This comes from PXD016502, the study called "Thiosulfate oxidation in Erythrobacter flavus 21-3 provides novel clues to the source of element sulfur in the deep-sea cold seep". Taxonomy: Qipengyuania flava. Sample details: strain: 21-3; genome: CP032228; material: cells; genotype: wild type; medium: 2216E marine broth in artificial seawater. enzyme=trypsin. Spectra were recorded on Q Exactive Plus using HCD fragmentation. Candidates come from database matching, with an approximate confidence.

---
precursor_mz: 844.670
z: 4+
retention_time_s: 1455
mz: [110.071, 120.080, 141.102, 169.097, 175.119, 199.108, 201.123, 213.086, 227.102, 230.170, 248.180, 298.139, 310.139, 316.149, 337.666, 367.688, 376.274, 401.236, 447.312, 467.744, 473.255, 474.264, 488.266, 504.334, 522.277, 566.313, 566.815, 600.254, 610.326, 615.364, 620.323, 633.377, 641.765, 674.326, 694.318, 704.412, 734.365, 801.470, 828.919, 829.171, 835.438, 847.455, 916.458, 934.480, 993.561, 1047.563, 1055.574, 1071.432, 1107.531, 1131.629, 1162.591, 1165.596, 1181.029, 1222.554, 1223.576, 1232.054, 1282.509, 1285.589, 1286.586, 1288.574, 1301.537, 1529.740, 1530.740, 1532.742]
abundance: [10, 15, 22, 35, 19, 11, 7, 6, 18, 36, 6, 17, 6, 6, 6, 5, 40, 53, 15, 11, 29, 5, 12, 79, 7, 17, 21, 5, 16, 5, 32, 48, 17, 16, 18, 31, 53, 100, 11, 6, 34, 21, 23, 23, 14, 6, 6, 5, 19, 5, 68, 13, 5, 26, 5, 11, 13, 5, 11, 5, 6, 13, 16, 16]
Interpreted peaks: immonium H 110.071, immonium F 120.080, int PA-CO 141.102, int PA 169.097, int PE-CO 199.108, int LS 201.123, int DP 213.086, int PE 227.102, tag ion 230.170, int PAE 298.139, int SLD 316.149, y_1 376.274, y_6²⁺ 401.236, y_2 447.312, b_2 473.255, y_3 504.334, y_4-H2O 615.364, b_3 620.323, y_4 633.377, y_5 704.412, b_4 734.365, y_6 801.470, b_5 847.455, b_6 934.480, b_7 1047.563, b_8 1162.591, b_19-H2O²⁺ 1222.554
Top candidate: (+229.16)-DQFNLSLDPETAEQYHDQTLPAEGAK(+229.16) - very strong
PTMs: a TMT 6/10/11-plex tag on the N-terminus and a TMT 6/10/11-plex tag on K26
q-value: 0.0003
Precursor neutral mass: 3374.651 Da
Residues whose order the peaks leave open: D1-Q2, P9-L20